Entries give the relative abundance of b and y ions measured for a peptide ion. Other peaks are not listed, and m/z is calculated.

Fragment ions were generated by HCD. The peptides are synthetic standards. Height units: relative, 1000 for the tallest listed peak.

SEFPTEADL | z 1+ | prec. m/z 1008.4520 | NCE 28
217.082 [70] = b2; 364.150 [99] = b3; 447.209 [56] = y4
562.251 [51] = b5; 645.309 [1000] = y6; 691.293 [109] = b6
762.330 [160] = b7; 792.377 [306] = y7; 877.357 [47] = b8

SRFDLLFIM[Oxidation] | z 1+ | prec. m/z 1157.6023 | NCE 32
244.140 [102] = b2; 506.236 [1000] = b4; 619.320 [158] = b5
732.404 [144] = b6; 879.472 [507] = b7; 992.556 [529] = b8

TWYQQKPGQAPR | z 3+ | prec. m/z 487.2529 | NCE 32
175.119 [154] = y1; 272.172 [61] = y2; 288.134 [447] = b2
313.174 [67] = y6^2; 343.209 [41] = y3; 377.222 [36] = y7^2
418.208 [15] = b6^2; 441.251 [73] = y8^2; 471.267 [22] = y4
495.246 [22] = b8^2; 505.281 [76] = y9^2; 528.289 [95] = y5
586.812 [1000] = y10^2; 625.342 [991] = y6; 679.852 [73] = y11^2
753.437 [142] = y7; 881.495 [148] = y8

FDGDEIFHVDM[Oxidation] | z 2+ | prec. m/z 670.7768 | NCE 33
166.053 [531] = y1; 263.103 [1000] = b2; 281.080 [295] = y2
320.124 [221] = b3; 380.149 [149] = y3; 435.151 [224] = b4
517.208 [782] = y4; 564.194 [120] = b5; 588.254 [24] = b10^2
664.276 [670] = y5; 677.278 [78] = b6; 777.360 [334] = y6
906.403 [212] = y7; 961.405 [83] = b8; 1021.430 [129] = y8
1078.451 [521] = y9; 1175.500 [153] = b10; 1193.478 [370] = y10

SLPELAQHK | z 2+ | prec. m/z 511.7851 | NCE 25
147.113 [6] = y1; 201.123 [63] = b2; 284.172 [6] = y2
298.176 [2] = b3; 298.679 [1] = y5^2; 363.201 [1] = y6^2
411.727 [1000] = y7^2; 412.230 [345] = y3; 427.219 [3] = b4
468.269 [9] = y8^2; 483.267 [17] = y4; 540.303 [2] = b5
596.352 [25] = y5; 611.340 [1] = b6; 725.394 [13] = y6
739.398 [1] = b7; 822.447 [150] = y7; 876.457 [2] = b8